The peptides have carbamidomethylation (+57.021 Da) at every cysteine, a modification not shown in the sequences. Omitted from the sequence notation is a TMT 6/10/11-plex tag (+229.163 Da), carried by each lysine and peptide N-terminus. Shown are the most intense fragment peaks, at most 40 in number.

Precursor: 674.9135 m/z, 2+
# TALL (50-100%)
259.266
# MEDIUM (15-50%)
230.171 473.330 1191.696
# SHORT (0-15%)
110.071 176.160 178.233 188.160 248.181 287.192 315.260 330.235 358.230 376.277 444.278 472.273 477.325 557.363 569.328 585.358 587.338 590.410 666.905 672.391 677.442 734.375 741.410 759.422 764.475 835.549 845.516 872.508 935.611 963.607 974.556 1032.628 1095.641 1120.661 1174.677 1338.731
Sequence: GANISSITK
Assignment confidence: 0.99
Alternatives: none in contention
PTMs: only the fixed ones | Elemental formula: C53[13C]8H107N13[15N]2O18 | Calculated mass: 1347.8128 Da | Precursor mass error: -0.2 ppm | Matched intensity: 31% | Backbone bonds with an ion: 8 of 8
Peak assignments:
376.277: y1
477.325: y2
590.410: y3
677.442: y4
764.475: y5
287.192: b1
358.230: b2
472.273: b3
585.358: b4
672.391: b5
759.422: b6
872.508: b7
741.410: b6-18
330.235: a2
444.278: a3
557.363: a4
230.171: tag ion

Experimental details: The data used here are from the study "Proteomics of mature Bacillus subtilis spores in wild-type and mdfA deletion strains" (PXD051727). The sample was prepared from Bacillus subtilis PY79. The sample: strain: PY79; material: mature spores; extract: high pH reversed-phase peptide fraction; fraction: 5. Peptides were generated by digestion with trypsin. The instrument was Orbitrap Fusion.